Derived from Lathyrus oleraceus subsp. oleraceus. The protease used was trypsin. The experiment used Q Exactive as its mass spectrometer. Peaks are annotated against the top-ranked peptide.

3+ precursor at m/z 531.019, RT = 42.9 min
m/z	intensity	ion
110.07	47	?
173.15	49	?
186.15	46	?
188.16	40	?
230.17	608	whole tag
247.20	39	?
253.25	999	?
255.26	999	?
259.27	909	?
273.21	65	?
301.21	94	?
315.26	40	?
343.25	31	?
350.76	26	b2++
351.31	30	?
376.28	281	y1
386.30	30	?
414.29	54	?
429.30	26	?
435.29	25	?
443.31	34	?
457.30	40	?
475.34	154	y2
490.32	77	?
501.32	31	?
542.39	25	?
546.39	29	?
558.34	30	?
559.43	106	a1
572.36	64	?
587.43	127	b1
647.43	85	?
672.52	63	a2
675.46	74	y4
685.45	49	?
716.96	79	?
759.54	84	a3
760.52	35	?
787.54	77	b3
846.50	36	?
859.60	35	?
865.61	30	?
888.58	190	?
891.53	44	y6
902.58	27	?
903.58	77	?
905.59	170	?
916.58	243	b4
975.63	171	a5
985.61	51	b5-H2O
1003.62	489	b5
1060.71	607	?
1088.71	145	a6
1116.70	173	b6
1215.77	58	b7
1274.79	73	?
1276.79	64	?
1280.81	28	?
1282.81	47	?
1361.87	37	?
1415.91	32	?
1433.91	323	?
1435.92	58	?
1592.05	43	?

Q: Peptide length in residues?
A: 8 residues long.

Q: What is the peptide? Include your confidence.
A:
  (tmt)-K(tmt)LSESIVK(tmt) (confidence 0.99)

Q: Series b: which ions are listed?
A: b1, b2, b3, b4, b5, b6 and b7.

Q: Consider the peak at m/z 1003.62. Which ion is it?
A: m/z 1003.62 = b5; the first 5 residues (KLSES), charge 1+.

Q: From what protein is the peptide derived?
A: Protein CutA, chloroplastic (KIW84_051568, A0A9D4WMZ9, Pisum sativum), residues 105 to 112.

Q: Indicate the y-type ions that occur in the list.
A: y1, y2, y4 and y6.